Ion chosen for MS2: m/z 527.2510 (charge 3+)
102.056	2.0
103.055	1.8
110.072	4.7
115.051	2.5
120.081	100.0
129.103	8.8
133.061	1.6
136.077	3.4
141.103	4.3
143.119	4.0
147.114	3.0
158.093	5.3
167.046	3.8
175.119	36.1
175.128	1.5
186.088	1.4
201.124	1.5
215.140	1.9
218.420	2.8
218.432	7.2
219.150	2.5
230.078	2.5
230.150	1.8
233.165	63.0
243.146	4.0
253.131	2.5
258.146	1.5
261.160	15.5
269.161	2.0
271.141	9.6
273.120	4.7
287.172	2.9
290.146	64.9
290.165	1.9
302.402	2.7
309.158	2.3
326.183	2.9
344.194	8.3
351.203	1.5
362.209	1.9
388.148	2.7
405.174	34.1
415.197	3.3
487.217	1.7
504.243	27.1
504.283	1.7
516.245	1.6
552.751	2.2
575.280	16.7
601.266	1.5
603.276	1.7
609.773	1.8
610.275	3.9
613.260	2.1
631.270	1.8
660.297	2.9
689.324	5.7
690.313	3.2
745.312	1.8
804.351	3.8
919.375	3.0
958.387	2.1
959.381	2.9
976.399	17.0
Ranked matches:
  FLTKGDNNE(cam)VDDR (confidence 0.65)
  FLTK(cam)GDNNEVDDR (confidence 0.25)
Positional isomers that this scan does not fully resolve.
Measured neutral mass: 1578.731 Da
Interpreted peaks, taking the likeliest candidate:
mz,ion
120.081,immonium F
290.146,y2
233.165,a2
175.119,y1
405.174,y3
504.243,y4
261.160,b2
344.194,b3-H2O
158.093,y1-NH3
273.120,y2-NH3
804.351,y6
415.197,internal KGDN
690.313,y5
287.172,internal TKG
660.297,y11 2+
388.148,y3-NH3
230.078,internal DN
269.161,internal TKG-H2O
215.140,internal LT
362.209,b3
609.773,y10 2+
230.150,internal TK
487.217,y4-NH3
601.266,y10-NH3 2+

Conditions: Sample: Homo sapiens. The sample: strain: U2OS; material: cells; treatment: MG132 (proteasome inhibitor); dose: 10 µM; time: 4 h; medium: DMEM with 10% fetal bovine serum; extract: diGly (K-ε-GG) antibody enrichment; fraction: pool P1. enzyme=trypsin. Instrument and fragmentation method: Q Exactive, HCD.